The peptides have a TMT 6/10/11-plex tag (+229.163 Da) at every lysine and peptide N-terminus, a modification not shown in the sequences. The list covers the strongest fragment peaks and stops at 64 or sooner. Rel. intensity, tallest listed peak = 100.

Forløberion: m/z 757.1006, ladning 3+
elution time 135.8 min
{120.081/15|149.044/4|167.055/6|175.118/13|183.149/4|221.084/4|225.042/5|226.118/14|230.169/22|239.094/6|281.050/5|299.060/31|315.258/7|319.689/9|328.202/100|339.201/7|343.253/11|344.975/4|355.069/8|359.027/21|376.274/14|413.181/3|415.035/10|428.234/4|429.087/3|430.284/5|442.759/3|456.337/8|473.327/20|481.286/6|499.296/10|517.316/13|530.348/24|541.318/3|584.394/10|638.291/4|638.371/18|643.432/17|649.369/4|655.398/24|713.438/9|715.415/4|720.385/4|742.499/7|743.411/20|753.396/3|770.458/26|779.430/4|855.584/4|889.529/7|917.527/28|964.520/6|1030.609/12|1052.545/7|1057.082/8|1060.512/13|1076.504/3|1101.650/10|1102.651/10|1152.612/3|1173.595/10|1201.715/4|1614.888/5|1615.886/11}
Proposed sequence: LLQEGFLAVGELDPLNRR - 0.99
Modified residues: only the fixed ones | Theoretical neutral mass: 2268.2793 Da | Error: +0.3 ppm | Intensity explained: 51% | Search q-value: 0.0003
Ions assigned:
{120.081/15 "F immonium"|149.044/4 "unassigned"|167.055/6 "unassigned"|175.118/13 "y1"|183.149/4 "unassigned"|221.084/4 "unassigned"|225.042/5 "unassigned"|226.118/14 "unassigned"|230.169/22 "whole tag"|239.094/6 "unassigned"|281.050/5 "unassigned"|299.060/31 "unassigned"|315.258/7 "a1"|319.689/9 "y5-NH3++"|328.202/100 "y5++"|339.201/7 "unassigned"|343.253/11 "b1"|344.975/4 "unassigned"|355.069/8 "unassigned"|359.027/21 "unassigned"|376.274/14 "unassigned"|413.181/3 "unassigned"|415.035/10 "unassigned"|428.234/4 "y3-NH3"|429.087/3 "unassigned"|430.284/5 "unassigned"|442.759/3 "unassigned"|456.337/8 "b2"|473.327/20 "unassigned"|481.286/6 "int. PLNR"|499.296/10 "unassigned"|517.316/13 "unassigned"|530.348/24 "unassigned"|541.318/3 "y4-NH3"|584.394/10 "b3"|638.291/4 "unassigned"|638.371/18 "y5-NH3"|643.432/17 "unassigned"|649.369/4 "unassigned"|655.398/24 "y5"|713.438/9 "b4"|715.415/4 "unassigned"|720.385/4 "unassigned"|742.499/7 "unassigned"|743.411/20 "unassigned"|753.396/3 "y6-NH3"|770.458/26 "b5"|779.430/4 "unassigned"|855.584/4 "unassigned"|889.529/7 "a6"|917.527/28 "b6"|964.520/6 "unassigned"|1030.609/12 "b7"|1052.545/7 "y9-NH3"|1057.082/8 "unassigned"|1060.512/13 "unassigned"|1076.504/3 "unassigned"|1101.650/10 "b8"|1102.651/10 "b8 M+1"|1152.612/3 "unassigned"|1173.595/10 "unassigned"|1201.715/4 "unassigned"|1614.888/5 "b13"|1615.886/11 "unassigned"}

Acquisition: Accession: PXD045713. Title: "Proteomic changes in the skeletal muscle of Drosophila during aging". This sample is of Drosophila melanogaster origin. Sample details: run type: fraction series; strain: w1118; material: thorax (skeletal muscle), male; mixed conditions: age 1 week and 8 weeks; fraction: 4. Protein cleavage by trypsin. Peptides were fragmented with HCD and the spectra were recorded on Orbitrap Fusion.